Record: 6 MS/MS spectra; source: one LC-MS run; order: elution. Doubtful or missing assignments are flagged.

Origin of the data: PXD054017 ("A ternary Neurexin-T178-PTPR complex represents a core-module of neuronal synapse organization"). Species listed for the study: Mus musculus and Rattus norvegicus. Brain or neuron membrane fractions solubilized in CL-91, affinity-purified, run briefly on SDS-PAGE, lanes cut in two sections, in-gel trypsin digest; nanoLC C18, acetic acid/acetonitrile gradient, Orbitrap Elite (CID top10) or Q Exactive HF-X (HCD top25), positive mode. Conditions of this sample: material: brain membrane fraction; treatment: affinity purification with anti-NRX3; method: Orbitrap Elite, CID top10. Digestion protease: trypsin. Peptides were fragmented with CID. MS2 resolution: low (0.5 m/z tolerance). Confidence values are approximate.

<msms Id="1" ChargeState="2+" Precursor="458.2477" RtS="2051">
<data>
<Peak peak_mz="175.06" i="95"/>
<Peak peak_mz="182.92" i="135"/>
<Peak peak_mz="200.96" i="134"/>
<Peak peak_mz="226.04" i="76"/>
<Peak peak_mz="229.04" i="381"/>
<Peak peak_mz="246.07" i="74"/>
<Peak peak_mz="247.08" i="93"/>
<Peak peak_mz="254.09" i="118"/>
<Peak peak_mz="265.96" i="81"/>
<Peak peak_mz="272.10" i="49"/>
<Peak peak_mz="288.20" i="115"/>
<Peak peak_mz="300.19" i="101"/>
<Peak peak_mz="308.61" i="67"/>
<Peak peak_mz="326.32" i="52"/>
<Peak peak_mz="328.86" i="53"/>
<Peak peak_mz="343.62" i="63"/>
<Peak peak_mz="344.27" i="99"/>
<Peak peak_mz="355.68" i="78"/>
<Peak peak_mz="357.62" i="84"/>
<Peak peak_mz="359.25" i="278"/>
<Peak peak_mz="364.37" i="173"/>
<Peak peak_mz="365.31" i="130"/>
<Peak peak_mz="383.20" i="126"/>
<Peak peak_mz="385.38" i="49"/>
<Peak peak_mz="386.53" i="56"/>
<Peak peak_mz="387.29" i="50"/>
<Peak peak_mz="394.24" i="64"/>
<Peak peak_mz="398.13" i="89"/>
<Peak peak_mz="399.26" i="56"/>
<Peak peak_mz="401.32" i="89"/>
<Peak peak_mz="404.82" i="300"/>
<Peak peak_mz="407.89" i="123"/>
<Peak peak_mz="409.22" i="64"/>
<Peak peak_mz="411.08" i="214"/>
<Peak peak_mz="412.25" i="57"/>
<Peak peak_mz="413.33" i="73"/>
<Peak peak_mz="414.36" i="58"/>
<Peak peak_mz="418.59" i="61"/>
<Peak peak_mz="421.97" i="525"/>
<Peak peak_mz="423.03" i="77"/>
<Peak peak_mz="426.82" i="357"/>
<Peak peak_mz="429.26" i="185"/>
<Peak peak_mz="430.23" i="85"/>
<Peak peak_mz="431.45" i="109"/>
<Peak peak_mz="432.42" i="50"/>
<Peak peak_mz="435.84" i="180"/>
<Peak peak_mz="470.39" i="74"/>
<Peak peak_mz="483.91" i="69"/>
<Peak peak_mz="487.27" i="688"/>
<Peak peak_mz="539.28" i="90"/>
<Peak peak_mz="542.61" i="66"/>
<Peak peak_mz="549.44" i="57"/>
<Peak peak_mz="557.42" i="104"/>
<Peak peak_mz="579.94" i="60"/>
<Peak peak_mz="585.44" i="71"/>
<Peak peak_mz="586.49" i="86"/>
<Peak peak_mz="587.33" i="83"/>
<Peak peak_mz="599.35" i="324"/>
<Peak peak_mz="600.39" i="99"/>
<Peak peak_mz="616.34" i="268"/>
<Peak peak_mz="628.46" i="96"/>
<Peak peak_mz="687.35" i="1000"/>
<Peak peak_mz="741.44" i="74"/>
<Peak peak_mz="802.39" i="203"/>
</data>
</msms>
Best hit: EGLEQALR 90%
Bonds covered: 5 of 7
Observed mass: 914.481 Da
Interpreted peaks: y1 at 175.06; a3 at 272.10; y2 at 288.20; b3 at 300.19; y3 at 359.25; b4 at 429.26; y4 at 487.27; b5-18 at 539.28; y5-17 at 599.35; y5-17 13C at 600.39; y5 at 616.34; b7 at 741.44

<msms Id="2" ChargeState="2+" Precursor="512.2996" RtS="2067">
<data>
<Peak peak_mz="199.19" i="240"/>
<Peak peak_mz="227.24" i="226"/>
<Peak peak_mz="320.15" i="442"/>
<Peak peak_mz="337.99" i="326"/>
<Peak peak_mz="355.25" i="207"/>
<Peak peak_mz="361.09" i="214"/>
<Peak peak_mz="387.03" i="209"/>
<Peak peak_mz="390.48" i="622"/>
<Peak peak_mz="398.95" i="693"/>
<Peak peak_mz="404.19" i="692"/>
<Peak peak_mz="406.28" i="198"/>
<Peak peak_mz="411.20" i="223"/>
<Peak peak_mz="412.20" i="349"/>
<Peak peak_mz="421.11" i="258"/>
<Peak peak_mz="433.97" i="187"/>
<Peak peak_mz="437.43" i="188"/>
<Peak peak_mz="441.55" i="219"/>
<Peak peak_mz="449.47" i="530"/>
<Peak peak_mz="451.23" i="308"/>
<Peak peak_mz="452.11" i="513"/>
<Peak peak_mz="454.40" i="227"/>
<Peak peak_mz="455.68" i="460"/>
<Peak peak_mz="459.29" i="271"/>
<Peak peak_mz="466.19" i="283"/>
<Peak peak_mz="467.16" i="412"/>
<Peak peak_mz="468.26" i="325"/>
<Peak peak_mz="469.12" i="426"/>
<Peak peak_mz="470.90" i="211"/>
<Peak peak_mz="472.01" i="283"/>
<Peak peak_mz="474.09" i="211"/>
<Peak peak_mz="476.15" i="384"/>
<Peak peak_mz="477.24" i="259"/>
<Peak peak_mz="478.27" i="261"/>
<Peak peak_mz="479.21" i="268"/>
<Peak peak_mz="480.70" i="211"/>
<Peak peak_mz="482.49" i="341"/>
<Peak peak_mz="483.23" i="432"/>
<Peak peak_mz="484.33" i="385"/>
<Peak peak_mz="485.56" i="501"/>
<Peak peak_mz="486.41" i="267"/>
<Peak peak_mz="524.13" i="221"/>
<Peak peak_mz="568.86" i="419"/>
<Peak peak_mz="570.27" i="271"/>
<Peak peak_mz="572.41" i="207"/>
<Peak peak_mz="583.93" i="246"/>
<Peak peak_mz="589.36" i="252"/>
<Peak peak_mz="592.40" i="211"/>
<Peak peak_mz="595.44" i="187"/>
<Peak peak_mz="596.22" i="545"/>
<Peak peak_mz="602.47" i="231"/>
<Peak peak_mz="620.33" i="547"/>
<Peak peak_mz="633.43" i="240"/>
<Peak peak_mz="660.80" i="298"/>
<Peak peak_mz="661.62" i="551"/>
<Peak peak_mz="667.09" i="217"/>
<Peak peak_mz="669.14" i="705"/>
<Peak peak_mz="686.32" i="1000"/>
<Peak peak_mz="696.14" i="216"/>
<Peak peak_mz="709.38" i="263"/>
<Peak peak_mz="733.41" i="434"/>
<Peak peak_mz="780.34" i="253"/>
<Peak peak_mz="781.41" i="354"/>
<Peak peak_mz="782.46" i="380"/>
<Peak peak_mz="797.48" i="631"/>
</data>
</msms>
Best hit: unknown
Observed mass: 1022.585 Da

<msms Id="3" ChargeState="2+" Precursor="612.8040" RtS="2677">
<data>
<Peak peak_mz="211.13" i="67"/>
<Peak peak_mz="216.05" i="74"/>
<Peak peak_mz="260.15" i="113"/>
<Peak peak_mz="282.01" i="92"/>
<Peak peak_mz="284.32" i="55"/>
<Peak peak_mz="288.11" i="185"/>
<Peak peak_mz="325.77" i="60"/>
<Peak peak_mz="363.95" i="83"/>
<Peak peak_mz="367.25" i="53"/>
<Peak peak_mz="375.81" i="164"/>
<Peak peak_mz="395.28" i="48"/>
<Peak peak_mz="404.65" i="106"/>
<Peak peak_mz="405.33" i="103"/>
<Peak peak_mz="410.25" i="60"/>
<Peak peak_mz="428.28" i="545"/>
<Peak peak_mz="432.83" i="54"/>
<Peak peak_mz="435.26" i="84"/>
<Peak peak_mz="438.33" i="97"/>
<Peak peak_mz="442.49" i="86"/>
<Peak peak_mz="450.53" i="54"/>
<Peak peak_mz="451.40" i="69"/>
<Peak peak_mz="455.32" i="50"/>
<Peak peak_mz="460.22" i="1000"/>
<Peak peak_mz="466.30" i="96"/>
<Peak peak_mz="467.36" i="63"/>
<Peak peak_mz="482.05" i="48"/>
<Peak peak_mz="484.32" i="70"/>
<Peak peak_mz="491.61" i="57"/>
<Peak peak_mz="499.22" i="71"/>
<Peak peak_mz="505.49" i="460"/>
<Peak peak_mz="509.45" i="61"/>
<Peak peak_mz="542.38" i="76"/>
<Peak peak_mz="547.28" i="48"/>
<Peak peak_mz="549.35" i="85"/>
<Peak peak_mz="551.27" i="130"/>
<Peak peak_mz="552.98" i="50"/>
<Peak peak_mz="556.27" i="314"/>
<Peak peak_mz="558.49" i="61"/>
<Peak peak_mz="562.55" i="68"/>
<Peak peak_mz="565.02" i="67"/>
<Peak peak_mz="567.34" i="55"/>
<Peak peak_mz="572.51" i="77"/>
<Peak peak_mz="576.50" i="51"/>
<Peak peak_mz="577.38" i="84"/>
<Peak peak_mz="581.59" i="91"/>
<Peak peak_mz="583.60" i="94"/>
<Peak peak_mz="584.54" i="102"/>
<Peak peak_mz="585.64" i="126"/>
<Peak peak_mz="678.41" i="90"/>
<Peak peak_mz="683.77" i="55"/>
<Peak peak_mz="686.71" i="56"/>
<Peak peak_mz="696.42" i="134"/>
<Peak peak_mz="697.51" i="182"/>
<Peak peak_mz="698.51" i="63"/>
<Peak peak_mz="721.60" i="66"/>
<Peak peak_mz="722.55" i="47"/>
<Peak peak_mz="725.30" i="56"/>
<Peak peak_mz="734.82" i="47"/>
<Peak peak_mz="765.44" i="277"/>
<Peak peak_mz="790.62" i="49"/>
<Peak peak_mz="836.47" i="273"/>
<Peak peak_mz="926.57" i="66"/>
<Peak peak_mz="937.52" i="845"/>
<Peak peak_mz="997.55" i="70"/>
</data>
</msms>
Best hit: IC(+71.04)TASENFLR 75%; none of these 25%
Observed mass: 1223.593 Da
Interpreted peaks: a2 at 260.15; b2 or y2 at 288.11; y3 at 435.26; b4 at 460.22; b5 at 547.28; y4 at 549.35; y9(2+) at 556.27; y5 at 678.41; y6 at 765.44; y7 at 836.47; y8 at 937.52

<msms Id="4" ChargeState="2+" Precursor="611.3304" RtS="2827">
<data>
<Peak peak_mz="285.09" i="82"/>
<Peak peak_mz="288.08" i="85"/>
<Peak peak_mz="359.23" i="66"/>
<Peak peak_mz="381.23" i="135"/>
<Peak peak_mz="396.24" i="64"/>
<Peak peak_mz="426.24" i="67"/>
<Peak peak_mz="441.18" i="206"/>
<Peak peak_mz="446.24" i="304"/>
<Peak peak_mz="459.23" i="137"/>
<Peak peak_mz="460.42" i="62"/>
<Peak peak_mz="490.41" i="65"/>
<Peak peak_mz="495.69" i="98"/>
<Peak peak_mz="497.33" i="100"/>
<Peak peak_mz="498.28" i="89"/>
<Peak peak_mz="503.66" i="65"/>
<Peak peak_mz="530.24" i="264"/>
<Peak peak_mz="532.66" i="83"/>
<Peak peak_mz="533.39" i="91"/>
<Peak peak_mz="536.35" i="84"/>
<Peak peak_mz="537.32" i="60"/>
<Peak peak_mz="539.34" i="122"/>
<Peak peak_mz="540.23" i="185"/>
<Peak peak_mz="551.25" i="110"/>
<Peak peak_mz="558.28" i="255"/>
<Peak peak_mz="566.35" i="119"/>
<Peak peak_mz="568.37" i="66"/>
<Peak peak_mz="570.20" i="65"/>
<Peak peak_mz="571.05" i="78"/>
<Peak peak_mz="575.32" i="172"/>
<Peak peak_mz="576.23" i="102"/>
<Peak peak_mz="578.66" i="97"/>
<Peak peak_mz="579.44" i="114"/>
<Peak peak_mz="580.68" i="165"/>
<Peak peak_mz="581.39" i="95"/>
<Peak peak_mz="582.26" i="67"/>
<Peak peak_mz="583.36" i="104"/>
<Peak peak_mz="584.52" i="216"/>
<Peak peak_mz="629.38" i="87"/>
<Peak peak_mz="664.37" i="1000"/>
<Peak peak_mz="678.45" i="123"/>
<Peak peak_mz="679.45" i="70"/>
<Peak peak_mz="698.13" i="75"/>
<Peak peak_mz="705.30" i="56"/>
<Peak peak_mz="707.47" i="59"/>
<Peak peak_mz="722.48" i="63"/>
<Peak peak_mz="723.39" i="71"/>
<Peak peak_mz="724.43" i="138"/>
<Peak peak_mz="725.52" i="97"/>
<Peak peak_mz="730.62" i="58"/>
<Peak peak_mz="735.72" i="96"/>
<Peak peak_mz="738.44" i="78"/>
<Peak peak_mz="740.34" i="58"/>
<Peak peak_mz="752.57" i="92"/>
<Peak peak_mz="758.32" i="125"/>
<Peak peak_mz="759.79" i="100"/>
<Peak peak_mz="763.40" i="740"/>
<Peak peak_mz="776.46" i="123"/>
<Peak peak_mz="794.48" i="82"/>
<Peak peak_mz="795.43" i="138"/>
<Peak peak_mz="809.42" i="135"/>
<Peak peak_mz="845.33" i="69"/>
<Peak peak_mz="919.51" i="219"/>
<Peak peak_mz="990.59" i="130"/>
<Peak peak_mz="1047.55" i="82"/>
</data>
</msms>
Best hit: SGSAK(+27.99)VAFSAIR 90%
Bonds covered: 10 of 11
Observed mass: 1220.646 Da
Interpreted peaks: b4-18 at 285.09; y2 at 288.08; y3 at 359.23; b5-18 at 441.18; y4 at 446.24; b5 at 459.23; y10(2+) at 539.34; b6-18 at 540.23; b6 at 558.28; y5-18 at 575.32; b7 at 629.38; y6 at 664.37; b8-18 at 758.32; y7 at 763.40; b8 at 776.46; b9-18 at 845.33; y8 at 919.51; y9 at 990.59; b11 at 1047.55

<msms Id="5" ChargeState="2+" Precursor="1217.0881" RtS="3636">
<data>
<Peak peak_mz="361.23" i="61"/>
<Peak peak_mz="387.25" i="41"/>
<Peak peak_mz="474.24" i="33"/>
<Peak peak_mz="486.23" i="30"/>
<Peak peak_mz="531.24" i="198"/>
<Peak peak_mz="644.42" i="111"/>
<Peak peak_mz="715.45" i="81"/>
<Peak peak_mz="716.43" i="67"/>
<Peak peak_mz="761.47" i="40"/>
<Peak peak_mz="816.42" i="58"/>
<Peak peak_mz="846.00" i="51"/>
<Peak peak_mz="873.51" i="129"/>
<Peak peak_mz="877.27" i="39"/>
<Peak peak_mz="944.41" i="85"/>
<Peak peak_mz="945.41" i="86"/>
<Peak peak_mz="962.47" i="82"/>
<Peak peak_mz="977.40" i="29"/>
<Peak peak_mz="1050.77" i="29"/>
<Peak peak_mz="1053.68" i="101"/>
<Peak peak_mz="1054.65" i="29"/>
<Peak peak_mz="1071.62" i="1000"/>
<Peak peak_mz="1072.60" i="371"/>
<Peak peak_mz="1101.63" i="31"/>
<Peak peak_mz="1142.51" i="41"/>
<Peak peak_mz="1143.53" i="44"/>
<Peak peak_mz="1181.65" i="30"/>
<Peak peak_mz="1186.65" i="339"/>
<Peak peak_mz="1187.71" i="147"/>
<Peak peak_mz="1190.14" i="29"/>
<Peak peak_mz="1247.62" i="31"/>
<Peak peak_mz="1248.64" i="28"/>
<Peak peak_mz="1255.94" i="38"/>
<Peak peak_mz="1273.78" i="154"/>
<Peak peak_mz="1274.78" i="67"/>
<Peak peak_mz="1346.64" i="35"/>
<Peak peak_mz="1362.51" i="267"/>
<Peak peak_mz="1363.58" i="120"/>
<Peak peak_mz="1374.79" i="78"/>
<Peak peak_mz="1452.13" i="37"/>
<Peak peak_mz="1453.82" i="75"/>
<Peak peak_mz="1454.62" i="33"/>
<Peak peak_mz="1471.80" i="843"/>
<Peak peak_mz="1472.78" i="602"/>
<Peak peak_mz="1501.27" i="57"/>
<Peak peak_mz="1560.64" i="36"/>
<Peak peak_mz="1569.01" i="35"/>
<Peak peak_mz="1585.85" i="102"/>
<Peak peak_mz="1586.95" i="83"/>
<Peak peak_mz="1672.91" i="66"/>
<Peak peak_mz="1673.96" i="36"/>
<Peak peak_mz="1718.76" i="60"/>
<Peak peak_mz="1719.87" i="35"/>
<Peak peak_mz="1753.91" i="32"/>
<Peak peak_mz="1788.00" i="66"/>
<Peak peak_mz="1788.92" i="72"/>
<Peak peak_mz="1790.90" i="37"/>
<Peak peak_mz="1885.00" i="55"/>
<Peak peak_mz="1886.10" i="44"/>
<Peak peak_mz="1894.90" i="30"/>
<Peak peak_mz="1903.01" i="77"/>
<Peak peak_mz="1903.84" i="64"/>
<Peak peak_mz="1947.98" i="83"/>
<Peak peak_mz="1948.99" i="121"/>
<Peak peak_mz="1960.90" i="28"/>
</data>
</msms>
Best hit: C(+71.04)LVVC(+57.02)DSNPTSDPTGTALGISVR 70%; none of these 30%
Observed mass: 2432.162 Da
Interpreted peaks: y3 at 361.23; b3 at 387.25; y4 at 474.24; b4 at 486.23; y5 at 531.24; y6 at 644.42; y7 at 715.45; b6 at 761.47; y8 at 816.42; y9 at 873.51; b8-18 at 944.41; b8-17 at 945.41; b8 at 962.47; y11-18 at 1053.68; y11 at 1071.62; y11 13C at 1072.60; b10-18 at 1142.51; b10-17 at 1143.53; y12 at 1186.65; y12 13C at 1187.71; b11 at 1247.62; b11 13C at 1248.64; y13 at 1273.78; y13 13C at 1274.78; b12 at 1362.51; b12 13C at 1363.58; y14 at 1374.79; y15-18 at 1453.82; y15-18 13C at 1454.62; y15 at 1471.80; y15 13C at 1472.78; b14 at 1560.64; y16 at 1585.85; y16 13C at 1586.95; y17 at 1672.91; y17 13C at 1673.96; b16 at 1718.76; b16 13C at 1719.87; y18 at 1788.00; y18 13C at 1788.92; b18-18 at 1885.00; b18-18 13C at 1886.10; b18 at 1903.01; b18 13C at 1903.84; y19 at 1947.98; y19 13C at 1948.99

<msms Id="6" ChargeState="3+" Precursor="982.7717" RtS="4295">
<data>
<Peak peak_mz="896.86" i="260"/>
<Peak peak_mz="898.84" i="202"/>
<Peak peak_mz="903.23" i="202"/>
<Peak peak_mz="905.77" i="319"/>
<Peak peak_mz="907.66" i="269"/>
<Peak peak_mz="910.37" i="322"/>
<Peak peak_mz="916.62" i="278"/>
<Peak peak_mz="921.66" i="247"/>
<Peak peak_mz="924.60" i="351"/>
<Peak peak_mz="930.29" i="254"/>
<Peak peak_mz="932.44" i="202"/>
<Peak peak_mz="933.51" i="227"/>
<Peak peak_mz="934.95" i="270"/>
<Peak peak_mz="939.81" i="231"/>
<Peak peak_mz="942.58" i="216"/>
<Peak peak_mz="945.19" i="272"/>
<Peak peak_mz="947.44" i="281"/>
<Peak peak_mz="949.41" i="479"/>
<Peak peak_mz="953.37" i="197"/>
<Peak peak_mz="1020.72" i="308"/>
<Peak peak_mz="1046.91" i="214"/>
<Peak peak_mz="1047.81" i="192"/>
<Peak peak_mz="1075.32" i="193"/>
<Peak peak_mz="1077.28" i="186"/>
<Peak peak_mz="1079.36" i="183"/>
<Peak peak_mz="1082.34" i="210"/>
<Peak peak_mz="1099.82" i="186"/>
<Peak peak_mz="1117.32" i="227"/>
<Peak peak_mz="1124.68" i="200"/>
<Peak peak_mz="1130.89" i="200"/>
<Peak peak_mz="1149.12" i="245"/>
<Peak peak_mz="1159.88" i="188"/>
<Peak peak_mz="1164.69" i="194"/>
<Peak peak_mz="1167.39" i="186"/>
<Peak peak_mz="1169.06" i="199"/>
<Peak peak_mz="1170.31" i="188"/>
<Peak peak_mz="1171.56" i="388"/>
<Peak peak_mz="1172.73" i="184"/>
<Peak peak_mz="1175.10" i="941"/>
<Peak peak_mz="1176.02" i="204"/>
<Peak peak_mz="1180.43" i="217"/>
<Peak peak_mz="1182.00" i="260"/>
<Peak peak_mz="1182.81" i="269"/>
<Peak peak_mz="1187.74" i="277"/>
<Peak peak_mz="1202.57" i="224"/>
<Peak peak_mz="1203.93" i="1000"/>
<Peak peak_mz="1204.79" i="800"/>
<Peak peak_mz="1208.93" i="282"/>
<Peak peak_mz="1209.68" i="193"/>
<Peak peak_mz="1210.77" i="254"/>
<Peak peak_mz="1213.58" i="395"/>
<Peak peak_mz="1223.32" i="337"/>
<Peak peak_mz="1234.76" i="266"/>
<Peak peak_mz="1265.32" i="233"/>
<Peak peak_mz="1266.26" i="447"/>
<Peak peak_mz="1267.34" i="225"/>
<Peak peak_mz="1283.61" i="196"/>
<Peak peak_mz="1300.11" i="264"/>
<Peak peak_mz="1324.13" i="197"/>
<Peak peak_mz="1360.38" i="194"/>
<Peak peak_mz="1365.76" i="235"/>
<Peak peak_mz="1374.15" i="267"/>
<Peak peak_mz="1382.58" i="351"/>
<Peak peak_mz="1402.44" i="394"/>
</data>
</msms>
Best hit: SMSGHSGPGHMMNRGGMSGR(+28.03)GSFAPGGASR 15%; SMSGHSGPGHMMNR(+28.03)GGMSGRGSFAPGGASR 15%; C(+57.02)GEC(+57.02)GKAFTIYSTFMNHQRTHSGEK 5%; SMSGHSGPGHMMNRGGMSGRGSFAPGGASR(+28.03) 5%; none of these 60%
Observed mass: 2945.293 Da
Interpreted peaks (top candidate): y28(3+) at 910.37; b20(2+) at 1020.72; y21(2+) at 1075.32; y13 at 1234.76; y14 at 1365.76